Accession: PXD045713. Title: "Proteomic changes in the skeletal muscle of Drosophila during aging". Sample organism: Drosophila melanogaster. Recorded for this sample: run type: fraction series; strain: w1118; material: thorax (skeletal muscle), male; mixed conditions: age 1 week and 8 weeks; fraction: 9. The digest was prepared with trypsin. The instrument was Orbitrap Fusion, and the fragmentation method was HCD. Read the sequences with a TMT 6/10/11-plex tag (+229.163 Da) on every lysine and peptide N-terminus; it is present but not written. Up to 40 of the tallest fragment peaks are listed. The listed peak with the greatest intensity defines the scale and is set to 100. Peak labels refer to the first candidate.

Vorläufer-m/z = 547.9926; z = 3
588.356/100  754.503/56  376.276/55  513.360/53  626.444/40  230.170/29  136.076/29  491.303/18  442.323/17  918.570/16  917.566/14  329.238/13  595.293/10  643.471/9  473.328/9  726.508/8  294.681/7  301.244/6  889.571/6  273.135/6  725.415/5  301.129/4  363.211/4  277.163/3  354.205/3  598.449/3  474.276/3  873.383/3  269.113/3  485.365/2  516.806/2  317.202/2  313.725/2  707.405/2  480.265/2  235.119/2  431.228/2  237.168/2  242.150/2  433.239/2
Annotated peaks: y_1 +K at 376.276, y_2 +D at 491.303, y_3 +P at 588.356, y_3²⁺ at 294.681, y_4 +H at 725.415, y_4²⁺ at 363.211, b_1 +V at 329.238, b_2 +L at 442.323, b_3 +A at 513.360, b_4 +L at 626.444, b_5 +Q at 754.503, b_6 +Y at 917.566, y_2-NH3 at 474.276, y_4-H2O at 707.405, y_4-H2O²⁺ at 354.205, a_1 at 301.244, a_3 at 485.365, a_4 at 598.449, a_5 at 726.508, a_6 at 889.571, int. HP at 235.119, int. LQ at 242.150, int. YH-CO at 273.135, int. YH at 301.129, imm(Y) at 136.076, intact tag at 230.170, b_6 M+1 at 918.570
Likeliest peptide: VLALQYHPDK
ID confidence: good
Other possibilities: none close
PTMs: only the fixed ones
Elemental formula: C71[13C]8H126N16[15N]2O19
Monoisotopic mass: 1640.9656 Da
Precursor mass error: -5.8 ppm
Explained intensity: 91%
Bond coverage: 9 of 9
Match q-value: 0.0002
Residues whose order the peaks leave open: none